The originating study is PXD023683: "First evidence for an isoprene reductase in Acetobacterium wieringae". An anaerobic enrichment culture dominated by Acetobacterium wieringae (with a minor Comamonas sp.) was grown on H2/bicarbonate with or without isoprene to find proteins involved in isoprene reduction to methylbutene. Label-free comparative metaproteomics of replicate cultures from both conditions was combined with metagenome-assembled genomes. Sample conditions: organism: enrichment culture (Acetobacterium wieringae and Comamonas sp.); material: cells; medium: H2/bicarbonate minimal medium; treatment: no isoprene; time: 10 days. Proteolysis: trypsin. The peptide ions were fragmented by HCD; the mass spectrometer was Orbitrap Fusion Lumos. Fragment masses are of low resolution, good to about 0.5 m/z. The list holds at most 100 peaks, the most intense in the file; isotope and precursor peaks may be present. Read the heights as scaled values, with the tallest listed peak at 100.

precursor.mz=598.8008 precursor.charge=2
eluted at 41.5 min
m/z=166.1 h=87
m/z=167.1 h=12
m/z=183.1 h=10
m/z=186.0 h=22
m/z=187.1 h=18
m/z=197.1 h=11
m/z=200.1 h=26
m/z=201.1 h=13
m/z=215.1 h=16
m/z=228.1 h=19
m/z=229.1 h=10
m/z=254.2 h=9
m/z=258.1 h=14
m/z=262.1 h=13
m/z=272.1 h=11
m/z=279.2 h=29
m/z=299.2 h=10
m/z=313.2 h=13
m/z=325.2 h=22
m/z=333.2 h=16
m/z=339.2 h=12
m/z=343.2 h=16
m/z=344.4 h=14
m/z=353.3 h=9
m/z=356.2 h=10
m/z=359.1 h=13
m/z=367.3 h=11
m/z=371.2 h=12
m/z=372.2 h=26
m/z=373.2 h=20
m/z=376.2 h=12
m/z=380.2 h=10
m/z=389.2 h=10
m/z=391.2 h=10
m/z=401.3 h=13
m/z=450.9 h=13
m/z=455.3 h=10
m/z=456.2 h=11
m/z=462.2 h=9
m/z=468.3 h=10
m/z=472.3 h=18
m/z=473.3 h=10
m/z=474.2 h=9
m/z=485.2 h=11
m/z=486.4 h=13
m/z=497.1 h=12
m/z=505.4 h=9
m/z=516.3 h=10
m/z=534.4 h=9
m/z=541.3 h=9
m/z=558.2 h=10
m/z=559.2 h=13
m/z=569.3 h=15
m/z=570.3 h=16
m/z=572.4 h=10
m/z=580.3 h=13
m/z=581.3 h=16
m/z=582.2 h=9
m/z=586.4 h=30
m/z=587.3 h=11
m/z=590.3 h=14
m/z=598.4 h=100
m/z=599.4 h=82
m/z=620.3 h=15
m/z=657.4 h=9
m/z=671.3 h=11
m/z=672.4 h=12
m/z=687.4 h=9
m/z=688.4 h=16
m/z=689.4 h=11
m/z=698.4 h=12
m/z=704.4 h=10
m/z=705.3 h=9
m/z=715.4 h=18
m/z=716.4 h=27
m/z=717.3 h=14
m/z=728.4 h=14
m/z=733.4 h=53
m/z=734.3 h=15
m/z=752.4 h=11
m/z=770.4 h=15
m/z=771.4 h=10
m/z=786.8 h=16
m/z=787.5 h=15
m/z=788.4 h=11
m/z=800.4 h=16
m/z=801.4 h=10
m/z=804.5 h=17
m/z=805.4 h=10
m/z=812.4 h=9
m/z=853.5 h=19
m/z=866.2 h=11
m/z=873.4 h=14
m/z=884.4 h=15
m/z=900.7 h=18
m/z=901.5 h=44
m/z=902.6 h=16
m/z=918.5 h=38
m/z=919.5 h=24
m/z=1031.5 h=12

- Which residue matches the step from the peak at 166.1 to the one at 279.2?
  gap=113.1; residue=leucine or isoleucine (L/I); residue mass=113.1

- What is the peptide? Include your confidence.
  1. LTQENFANLF | almost certain, 99%

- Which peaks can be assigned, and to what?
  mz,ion
166.1,y_1
279.2,y_2
215.1,b_2
343.2,b_3
472.3,b_4
586.4,b_5
733.4,b_6
918.5,b_8
1031.5,b_9
376.2,y_3-NH3
197.1,b_2-H2O
325.2,b_3-H2O
455.3,b_4-NH3
569.3,b_5-NH3
715.4,b_6-H2O
587.3,b_5 isotope
734.3,b_6 isotope
919.5,b_8 isotope

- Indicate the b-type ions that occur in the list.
  b2, b3, b4, b5, b6, b8 and b9.

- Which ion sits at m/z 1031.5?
  For m/z 1031.5, the assignment is b_9: the first 9 residues (LTQENFANL), charge 1+.

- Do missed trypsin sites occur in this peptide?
  No missed sites.

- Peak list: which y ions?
  y1 and y2.